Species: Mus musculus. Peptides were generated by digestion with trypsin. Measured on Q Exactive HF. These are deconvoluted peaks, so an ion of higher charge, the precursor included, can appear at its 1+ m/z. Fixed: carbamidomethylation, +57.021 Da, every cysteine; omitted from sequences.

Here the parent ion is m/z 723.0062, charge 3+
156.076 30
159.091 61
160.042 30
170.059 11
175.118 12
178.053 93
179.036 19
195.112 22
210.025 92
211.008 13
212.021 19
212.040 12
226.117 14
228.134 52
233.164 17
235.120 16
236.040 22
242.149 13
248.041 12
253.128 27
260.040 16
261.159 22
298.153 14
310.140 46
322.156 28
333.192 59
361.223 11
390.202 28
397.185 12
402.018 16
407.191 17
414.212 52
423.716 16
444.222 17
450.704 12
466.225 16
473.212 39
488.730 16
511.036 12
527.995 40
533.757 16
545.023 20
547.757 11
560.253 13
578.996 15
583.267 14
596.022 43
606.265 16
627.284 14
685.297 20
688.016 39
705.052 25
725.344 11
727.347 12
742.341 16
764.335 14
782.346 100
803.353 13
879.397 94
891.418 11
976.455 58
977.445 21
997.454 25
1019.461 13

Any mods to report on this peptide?
No, none to report.

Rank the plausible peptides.
YGPQYGHPPPPPPPPDYGPH
How sure: confident, 99%
Runners-up: none in contention

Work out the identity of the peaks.
mz,ion
156.076,y1
235.120,y2-18
253.128,y2
310.140,PPD internal
407.191,PPPD internal
450.704,b8^2
473.212,y4
488.730,y9^2
547.757,b10^2
685.297,y6
764.335,y7-18
782.346,y7
803.353,b7
879.397,y8
976.455,y9
997.454,b9

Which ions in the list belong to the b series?
b7, b8, b9 and b10.

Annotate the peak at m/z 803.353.
m/z 803.353 is labelled b7, which refers to the first 7 residues (YGPQYGH), charge 1+.

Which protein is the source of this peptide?
Heterogeneous nuclear ribonucleoprotein L (Hnrnpl, Q8R081), residues 356 to 375.